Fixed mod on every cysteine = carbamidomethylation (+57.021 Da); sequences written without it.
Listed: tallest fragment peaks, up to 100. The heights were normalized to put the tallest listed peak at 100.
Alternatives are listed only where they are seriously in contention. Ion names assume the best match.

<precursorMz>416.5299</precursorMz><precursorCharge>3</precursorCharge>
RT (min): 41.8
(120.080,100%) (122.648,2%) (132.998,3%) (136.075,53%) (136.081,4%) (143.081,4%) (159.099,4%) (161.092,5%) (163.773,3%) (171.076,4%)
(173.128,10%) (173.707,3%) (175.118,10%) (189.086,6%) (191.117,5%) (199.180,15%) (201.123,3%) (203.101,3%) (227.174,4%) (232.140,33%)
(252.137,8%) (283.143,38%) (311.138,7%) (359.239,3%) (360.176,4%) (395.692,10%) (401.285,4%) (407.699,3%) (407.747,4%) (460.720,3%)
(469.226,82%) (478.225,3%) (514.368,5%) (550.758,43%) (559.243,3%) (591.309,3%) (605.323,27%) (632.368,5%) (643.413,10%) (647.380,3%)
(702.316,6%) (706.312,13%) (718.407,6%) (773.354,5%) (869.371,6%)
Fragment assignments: F immonium 120.080; Y immonium 136.075; y_1 175.118; y_2 232.140; y_4^2 252.137; a_2 283.143; b_2 311.138; y_6^2 360.176; y_7^2 395.692; y_8^2 469.226; y_9^2 550.758; y_6-NH3 702.316; y_7-NH3 773.354
Best hit: FYFATDRDGR (99%)
Mods: none | Molecular formula: C56H78N16O17 | Calculated monoisotopic mass: 1246.5731 Da | Mass error: -4.2 ppm | Intensity explained: 69% | Species: Nitrososphaera viennensis | Observed mass: 1246.568 Da

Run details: The sample was obtained from Nitrososphaera viennensis EN76. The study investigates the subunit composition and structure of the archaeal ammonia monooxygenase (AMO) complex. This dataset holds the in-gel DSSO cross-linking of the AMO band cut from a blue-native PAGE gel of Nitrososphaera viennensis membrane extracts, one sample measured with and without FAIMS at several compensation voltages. Sample details: strain: EN76; material: membrane protein complex (ammonia monooxygenase band); treatment: DSSO cross-linking; medium: freshwater medium with ammonium chloride and pyruvate, continuous culture; extract: DDM membrane extract, BN-PAGE band 7. enzyme=trypsin. Spectra were acquired by HCD fragmentation; the instrument was Q Exactive HF.